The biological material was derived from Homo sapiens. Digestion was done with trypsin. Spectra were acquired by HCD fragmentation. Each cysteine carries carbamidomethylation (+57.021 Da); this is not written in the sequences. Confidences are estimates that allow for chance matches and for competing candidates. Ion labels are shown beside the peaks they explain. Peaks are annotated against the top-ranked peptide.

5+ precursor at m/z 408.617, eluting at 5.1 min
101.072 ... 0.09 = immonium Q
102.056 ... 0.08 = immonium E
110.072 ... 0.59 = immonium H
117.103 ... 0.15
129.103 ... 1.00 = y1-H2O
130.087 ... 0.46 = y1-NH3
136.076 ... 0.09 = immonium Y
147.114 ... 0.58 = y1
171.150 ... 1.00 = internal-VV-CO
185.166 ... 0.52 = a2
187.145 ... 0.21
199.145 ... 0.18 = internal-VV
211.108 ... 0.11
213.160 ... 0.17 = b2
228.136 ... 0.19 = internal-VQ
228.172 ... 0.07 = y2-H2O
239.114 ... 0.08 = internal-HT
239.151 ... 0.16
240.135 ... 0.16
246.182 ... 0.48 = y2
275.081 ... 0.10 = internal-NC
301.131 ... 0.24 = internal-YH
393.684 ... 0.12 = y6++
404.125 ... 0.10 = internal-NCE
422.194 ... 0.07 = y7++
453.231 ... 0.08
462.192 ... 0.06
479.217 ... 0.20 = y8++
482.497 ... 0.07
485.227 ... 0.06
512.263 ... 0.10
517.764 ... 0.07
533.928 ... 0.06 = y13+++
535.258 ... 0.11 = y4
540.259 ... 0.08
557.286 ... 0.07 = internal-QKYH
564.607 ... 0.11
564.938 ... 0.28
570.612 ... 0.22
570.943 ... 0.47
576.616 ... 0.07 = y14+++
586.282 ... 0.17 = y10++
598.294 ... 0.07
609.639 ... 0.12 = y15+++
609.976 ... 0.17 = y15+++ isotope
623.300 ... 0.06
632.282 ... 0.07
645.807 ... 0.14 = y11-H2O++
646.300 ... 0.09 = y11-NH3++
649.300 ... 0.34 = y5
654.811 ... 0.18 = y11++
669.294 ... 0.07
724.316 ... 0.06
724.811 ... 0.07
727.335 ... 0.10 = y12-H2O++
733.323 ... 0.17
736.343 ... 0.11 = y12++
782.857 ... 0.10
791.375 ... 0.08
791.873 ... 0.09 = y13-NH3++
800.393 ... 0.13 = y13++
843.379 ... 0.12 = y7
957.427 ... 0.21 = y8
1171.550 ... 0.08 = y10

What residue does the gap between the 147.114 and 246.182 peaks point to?
Observed 99.068, residue mass 99.068, matched to valine (V).

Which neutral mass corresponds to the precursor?
The expression (m/z − 1.00728) × 5 evaluates to 2038.049 Da.

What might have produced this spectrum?
IVVQKYHTINGHNCEVK (prob. 0.99)